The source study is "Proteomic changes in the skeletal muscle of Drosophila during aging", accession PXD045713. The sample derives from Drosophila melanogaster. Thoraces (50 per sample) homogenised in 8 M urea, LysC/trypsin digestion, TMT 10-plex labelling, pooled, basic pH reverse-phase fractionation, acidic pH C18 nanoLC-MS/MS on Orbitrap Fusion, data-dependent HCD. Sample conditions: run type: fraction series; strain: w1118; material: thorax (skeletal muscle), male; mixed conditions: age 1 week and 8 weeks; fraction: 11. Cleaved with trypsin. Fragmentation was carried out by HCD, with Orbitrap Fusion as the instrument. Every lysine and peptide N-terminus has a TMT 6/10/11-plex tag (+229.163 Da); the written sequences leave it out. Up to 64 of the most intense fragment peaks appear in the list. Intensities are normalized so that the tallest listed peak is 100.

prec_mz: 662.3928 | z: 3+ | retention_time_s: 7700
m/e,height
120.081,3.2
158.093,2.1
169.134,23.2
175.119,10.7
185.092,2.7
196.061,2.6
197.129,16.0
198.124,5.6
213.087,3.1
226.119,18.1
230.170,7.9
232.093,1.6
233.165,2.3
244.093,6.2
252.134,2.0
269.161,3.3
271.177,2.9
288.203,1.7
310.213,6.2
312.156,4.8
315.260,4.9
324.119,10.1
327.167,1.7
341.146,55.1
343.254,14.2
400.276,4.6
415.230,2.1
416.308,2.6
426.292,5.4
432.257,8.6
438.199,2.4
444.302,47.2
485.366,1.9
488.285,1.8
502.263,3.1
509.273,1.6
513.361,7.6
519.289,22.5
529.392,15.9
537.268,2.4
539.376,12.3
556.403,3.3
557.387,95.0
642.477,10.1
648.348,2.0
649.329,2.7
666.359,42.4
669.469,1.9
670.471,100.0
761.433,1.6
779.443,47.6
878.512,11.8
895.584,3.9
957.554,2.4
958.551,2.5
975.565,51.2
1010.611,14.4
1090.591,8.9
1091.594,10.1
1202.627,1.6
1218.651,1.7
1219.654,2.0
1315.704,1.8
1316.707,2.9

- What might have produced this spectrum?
  LTIIPQDPVLFSGSLR
P(correct): 99%

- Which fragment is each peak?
  y1 175.119; y2 288.203; y4 432.257; y5 519.289; y6 666.359; y7 779.443; y8 878.512; y9 975.565; y9²⁺ 488.285; y10 1090.591; y11 1218.651; y12 1315.704; b1 343.254; b2 444.302; b3 557.387; b4 670.471; b6 895.584; b7 1010.611; y1-NH3 158.093; y2-NH3 271.177; y4-NH3 415.230; y5-NH3 502.263; y6-H2O 648.348; y6-NH3 649.329; y7-H2O 761.433; y9-H2O 957.554; b2-H2O 426.292; b3-H2O 539.376; a1 315.260; a2 416.308; a3 529.392; a4 642.477; int. PV-CO 169.134; int. DP-CO 185.092; int. PV 197.129; int. PQ-CO 198.124; int. DP 213.087; int. PQ 226.119; int. SGS 232.093; int. QD 244.093; int. PVL 310.213; int. DPV 312.156; int. PQD 341.146; int. PQDP 438.199; int. PQDPV 537.268; imm. F 120.081; whole tag 230.170; y9-H2O+i 958.551; y10+i 1091.594; y11+i 1219.654; y12+i 1316.707

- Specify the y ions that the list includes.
  y1, y2, y4, y5, y6, y7, y8, y9, y10, y11 and y12.

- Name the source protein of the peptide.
  ABC-type glutathione-S-conjugate transporter (MRP, Q7KTC0), residues 1387 to 1402.

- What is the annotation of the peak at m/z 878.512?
  That peak, m/z 878.512, is y8: the last 8 residues (VLFSGSLR), charge 1+.